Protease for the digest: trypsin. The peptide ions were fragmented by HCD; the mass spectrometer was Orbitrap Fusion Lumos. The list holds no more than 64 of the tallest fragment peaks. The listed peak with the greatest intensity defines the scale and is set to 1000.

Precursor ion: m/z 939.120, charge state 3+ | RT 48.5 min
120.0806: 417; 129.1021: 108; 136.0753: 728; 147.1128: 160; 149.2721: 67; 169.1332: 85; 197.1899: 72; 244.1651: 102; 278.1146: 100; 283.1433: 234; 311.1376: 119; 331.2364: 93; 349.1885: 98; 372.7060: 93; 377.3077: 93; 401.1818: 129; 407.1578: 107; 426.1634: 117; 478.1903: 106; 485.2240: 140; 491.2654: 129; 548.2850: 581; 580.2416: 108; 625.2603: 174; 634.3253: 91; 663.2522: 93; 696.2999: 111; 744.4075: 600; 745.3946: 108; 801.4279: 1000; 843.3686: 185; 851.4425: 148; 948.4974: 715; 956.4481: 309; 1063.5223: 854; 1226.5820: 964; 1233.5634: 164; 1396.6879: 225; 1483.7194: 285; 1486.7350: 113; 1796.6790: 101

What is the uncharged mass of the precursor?
2814.338 Da, the result of (m/z minus 1.00728) times 3.

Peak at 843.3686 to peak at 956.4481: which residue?
A gap of 113.0795 fits leucine or isoleucine (L/I), residue mass 113.0841.

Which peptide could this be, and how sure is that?
FYDQAFAIYGGVSGLYDFGPVGC[Carbamidomethyl]ALK 99%

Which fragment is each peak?
147.1128 (y_1), 331.2364 (y_3), 491.2654 (y_4), 548.2850 (y_5), 744.4075 (y_7), 372.7060 (y_7++), 801.4279 (y_8), 948.4974 (y_9), 1063.5223 (y_10), 1226.5820 (y_11), 1396.6879 (y_13), 1483.7194 (y_14), 311.1376 (b_2), 426.1634 (b_3), 625.2603 (b_5), 843.3686 (b_7), 956.4481 (b_8), 1233.5634 (b_11), 129.1021 (y_1-H2O), 283.1433 (a_2), 278.1146 (internal YGG), 407.1578 (internal YDQ), 478.1903 (internal YDQA), 120.0806 (imm(F)), 136.0753 (imm(Y))